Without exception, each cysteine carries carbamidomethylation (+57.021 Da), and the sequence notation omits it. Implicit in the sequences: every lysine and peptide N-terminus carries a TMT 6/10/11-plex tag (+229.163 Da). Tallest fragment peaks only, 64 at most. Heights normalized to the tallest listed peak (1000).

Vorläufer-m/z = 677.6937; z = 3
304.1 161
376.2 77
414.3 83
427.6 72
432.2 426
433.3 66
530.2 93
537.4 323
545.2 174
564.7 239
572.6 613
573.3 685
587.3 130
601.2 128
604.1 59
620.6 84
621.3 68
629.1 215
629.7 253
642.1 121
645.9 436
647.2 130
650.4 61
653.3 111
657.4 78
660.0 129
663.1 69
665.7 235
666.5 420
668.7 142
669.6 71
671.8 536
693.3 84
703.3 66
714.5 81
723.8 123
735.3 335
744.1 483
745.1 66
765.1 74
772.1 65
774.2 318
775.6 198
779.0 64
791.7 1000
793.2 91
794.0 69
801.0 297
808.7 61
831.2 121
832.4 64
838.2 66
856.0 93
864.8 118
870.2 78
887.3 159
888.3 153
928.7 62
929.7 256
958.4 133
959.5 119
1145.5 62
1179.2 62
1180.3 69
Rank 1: EGSSLQNQALQTLQER (secure, 99%)
PTMs: only the fixed ones; Cleavages seen: 10 of 15; Protein: Golgin subfamily A member 5 (Golga5, Q9QYE6); Residues: 336-351; Taxon: Mus musculus; Neutral mass: 2030.059 Da
Assignments:
572.6: b9(2+)
671.8: p-H2O(3+)
744.1: b12(2+)
432.2: y3
537.4: b8(2+)
774.2: y6
629.7: b10(2+)
545.2: y4
304.1: y2
887.3: y7
958.4: y8
601.2: y10(2+)
831.2: b6
864.8: b14(2+)
693.3: b11(2+)
433.3: y3 13C
703.3: b5
832.4: b6 13C
808.7: y14(2+)

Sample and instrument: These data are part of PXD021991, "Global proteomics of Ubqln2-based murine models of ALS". Species listed for the study: Homo sapiens and Mus musculus. Experimental condition: material: hippocampus; tmt channels: Ubqln2 knockout and wild type littermates mixed; method: TMT10-plex SPS-MS3, Orbitrap Fusion; fraction: 11. The sample was digested using trypsin. Fragmentation: CID. Fragments were measured at unit resolution, so match them within 0.5 m/z.